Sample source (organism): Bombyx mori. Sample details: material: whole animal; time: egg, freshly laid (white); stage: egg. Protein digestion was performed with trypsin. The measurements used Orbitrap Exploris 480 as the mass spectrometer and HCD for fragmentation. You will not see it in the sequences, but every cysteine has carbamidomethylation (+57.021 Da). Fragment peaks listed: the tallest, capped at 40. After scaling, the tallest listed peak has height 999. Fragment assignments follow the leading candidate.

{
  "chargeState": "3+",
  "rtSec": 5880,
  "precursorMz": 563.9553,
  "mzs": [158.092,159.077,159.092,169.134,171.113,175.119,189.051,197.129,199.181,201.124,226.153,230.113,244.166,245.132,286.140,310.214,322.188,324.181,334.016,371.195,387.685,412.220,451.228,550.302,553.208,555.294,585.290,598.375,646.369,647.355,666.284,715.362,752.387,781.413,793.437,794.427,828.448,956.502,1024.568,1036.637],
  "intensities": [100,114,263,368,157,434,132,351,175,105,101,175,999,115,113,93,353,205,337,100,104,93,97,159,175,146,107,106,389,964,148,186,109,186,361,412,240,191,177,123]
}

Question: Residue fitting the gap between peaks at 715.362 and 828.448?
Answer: The gap amounts to 113.086; the matching residue is leucine or isoleucine (L/I) at residue mass 113.084.

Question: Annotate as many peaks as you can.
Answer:
y2 +PK: 244.166
y6: 715.362
y7 +L: 828.448
y9 +PV: 1024.568
b2 +TG: 159.077
b3 +A: 230.113
b5 +YC: 553.208
y2-H2O: 226.153
internal-IPV: 310.214
internal-LEQ: 371.195

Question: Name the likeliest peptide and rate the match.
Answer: TGAYCIPVLEQVDPK (prob. 0.99)

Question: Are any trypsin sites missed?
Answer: Zero missed sites.